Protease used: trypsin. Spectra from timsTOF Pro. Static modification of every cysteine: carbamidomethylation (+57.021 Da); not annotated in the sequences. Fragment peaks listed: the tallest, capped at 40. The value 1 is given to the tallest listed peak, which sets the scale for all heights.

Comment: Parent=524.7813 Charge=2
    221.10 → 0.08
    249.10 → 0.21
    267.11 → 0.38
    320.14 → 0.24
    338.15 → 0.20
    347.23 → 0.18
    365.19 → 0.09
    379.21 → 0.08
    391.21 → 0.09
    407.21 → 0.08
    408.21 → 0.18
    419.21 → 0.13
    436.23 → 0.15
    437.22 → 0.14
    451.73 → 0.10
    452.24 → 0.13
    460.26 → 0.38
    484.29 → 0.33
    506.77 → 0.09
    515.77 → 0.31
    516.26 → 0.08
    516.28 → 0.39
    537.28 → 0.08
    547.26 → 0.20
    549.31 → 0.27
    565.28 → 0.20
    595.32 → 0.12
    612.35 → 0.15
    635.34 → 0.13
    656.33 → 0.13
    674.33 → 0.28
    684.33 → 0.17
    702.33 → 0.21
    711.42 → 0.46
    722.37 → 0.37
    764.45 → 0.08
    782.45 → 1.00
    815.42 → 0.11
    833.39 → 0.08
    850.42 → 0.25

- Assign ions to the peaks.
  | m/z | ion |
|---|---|
| 347.23 | y3 |
| 484.29 | y4 |
| 612.35 | y5 |
| 711.42 | y6 |
| 782.45 | y7 |
| 460.26 | y8++ |
| 267.11 | b2 |
| 338.15 | b3 |
| 437.22 | b4 |
| 565.28 | b5 |
| 702.33 | b6 |
| 815.42 | b7 |
| 408.21 | b7++ |
| 451.73 | b8++ |
| 595.32 | y5-NH3 |
| 764.45 | y7-H2O |
| 249.10 | b2-H2O |
| 320.14 | b3-H2O |
| 419.21 | b4-H2O |
| 547.26 | b5-H2O |
| 684.33 | b6-H2O |
| 537.28 | a5 |
| 674.33 | a6 |
| 515.77 | parent-H2O++ |
| 516.26 | parent-NH3++ |
| 365.19 | internal VQH |
| 379.21 | internal QHL |
| 436.23 | internal HAVQ |
| 516.28 | parent-H2O++ isotope |

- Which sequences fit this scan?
  * EHAVQHLSK: high

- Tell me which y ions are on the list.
  y3, y4, y5, y6, y7 and y8.

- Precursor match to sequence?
  m/z (calc) = 524.7803; error = +1.8 ppm.

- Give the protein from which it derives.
  Uncharacterized protein (EDS130_LOCUS22717, A0A814KFL6, Adineta ricciae), residues 7 to 15 (shared; other genes: 3).